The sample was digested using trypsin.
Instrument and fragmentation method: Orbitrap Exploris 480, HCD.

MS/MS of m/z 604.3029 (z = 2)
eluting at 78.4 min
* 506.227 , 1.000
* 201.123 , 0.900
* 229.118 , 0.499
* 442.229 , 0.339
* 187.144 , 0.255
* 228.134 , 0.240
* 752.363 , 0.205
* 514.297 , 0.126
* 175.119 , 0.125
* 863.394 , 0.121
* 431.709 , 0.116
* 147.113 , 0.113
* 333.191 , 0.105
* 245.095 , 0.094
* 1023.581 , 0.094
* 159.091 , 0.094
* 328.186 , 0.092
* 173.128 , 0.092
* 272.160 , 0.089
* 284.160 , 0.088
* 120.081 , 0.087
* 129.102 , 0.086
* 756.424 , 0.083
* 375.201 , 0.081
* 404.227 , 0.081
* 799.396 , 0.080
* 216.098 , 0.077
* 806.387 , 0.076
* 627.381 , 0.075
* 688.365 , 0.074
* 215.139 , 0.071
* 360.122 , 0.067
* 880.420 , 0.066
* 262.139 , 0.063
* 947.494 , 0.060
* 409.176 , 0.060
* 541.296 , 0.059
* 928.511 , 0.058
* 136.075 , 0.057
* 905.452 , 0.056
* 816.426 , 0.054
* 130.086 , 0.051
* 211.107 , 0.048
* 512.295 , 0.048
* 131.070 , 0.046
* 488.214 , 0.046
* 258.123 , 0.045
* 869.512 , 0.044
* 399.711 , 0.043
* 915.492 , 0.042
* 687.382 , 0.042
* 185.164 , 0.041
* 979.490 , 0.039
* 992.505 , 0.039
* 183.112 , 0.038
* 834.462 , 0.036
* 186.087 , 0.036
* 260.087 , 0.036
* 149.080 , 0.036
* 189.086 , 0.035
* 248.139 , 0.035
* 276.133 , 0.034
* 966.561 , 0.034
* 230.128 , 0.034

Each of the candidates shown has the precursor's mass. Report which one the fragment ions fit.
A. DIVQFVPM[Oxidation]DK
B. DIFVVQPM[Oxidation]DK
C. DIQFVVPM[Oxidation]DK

A (DIVQFVPM[Oxidation]DK). b and y ion matches: 9 for A, 6 for B and 6 for C.

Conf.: high
Peak labels: 120.081 = imm F, 129.102 = y1-18, 130.086 = y1-17, 147.113 = y1, 201.123 = a2, 211.107 = b2-18, 228.134 = internal VQ, 229.118 = b2, 245.095 = internal PM[Oxidation], 248.139 = internal QF-28, 262.139 = y2, 276.133 = internal QF, 328.186 = b3, 360.122 = internal PM[Oxidation]D, 375.201 = internal VQF, 409.176 = y3, 431.709 = y7-18^2, 442.229 = y4-64, 488.214 = y4-18, 506.227 = y4, 541.296 = y5-64, 688.365 = y6-64, 752.363 = y6, 816.426 = y7-64, 863.394 = y7-17, 880.420 = y7, 915.492 = y8-64, 979.490 = y8